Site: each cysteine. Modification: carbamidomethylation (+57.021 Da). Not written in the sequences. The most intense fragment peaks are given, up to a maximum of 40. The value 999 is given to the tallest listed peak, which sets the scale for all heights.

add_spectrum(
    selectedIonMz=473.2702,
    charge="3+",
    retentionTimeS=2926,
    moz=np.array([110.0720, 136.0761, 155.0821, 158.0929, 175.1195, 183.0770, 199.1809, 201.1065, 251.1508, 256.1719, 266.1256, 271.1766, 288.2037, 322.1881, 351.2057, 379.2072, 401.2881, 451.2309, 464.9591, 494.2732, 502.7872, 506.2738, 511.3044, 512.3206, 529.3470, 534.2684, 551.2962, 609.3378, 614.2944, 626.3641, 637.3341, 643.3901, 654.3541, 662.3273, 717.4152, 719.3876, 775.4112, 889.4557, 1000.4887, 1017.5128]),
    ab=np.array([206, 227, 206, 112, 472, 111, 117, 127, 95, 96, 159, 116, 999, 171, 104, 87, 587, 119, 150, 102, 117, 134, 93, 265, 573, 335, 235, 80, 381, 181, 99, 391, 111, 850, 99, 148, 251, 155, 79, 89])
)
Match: (pyro)-QATLHQLNQILR
Confidence: 99%
Elemental formula: C62H104N20O18; Theoretical neutral mass: 1416.7837 Da; Mass error: +3.5 ppm; Backbone bonds with an ion: 9 of 11; Protein: Mediator of RNA polymerase II transcription subunit 14 (MED14, O60244); Protein positions: 189-200; Organism: Homo sapiens; Precursor neutral mass: 1416.789 Da; Order not fixed by the main ion series: Q1-A2, T3-L4
Matched peaks: 110.0720 imm(H) | 155.0821 a2 | 158.0929 y1-NH3 | 175.1195 y1 | 183.0770 b2 | 251.1508 internal-LH | 266.1256 internal-HQ | 271.1766 y2-NH3 | 288.2037 y2 | 379.2072 b7-H2O 2+ | 401.2881 y3 | 502.7872 y8-NH3 2+ | 506.2738 a5 | 511.3044 y8 2+ | 512.3206 y4-NH3 | 529.3470 y4 | 534.2684 b5 | 626.3641 y5-NH3 | 643.3901 y5 | 662.3273 b6 | 775.4112 b7 | 889.4557 b8 | 1000.4887 b9-NH3 | 1017.5128 b9

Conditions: Sampled organism(s): Homo sapiens. Proteins were digested with trypsin. Dissociation method: HCD.